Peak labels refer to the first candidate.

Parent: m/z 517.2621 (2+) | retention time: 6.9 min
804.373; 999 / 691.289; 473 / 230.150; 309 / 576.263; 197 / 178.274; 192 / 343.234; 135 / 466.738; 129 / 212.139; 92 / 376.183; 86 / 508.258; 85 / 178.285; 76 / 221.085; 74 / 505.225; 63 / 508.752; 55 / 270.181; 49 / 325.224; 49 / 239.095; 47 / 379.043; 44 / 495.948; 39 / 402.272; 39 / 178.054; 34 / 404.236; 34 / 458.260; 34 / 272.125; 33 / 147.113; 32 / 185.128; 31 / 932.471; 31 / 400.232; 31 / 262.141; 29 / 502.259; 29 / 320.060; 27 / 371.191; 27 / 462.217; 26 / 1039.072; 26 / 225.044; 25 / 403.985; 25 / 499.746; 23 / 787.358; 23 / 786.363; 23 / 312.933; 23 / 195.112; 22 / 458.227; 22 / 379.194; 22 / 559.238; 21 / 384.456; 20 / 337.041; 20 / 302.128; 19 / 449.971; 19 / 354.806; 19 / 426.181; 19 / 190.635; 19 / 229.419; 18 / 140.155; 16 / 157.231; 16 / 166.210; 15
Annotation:
804.373 y7+
691.289 y6+
230.150 b2+
576.263 y5+
343.234 b3+
466.738 y8++
212.139 b2-H2O+
376.183 y3+
508.258 precursor-H2O++
505.225 y4+
508.752 precursor-NH3++
325.224 b3-H2O+
458.260 b4+
147.113 y1+
932.471 y8+
262.141 y2+
786.363 y7-H2O+
458.227 y8-NH3++
559.238 y5-NH3+
Interpretation: TKIDAENDK
Certainty: near certain, 99%
Chemical formula: C42H72N12O18; Theoretical neutral mass: 1032.5088 Da; Intensity explained: 70%; Cleavages seen: 8 of 8; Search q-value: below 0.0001; Source protein: Centlein (CNTLN, Q9NXG0); Position in protein: 1352-1360; Protein's organism: Homo sapiens; Measured neutral mass: 1032.510 Da; Residues the ladder does not order: none

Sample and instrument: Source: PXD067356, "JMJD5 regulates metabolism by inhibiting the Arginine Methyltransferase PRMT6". Species listed for the study: Homo sapiens and Mus musculus. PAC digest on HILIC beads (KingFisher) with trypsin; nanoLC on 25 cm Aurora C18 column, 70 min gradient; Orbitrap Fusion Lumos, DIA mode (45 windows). Conditions of this sample: genotype: JMJD5 wild type. Proteolysis was carried out with trypsin. Mass spectrometer Orbitrap Fusion Lumos, fragmentation HCD.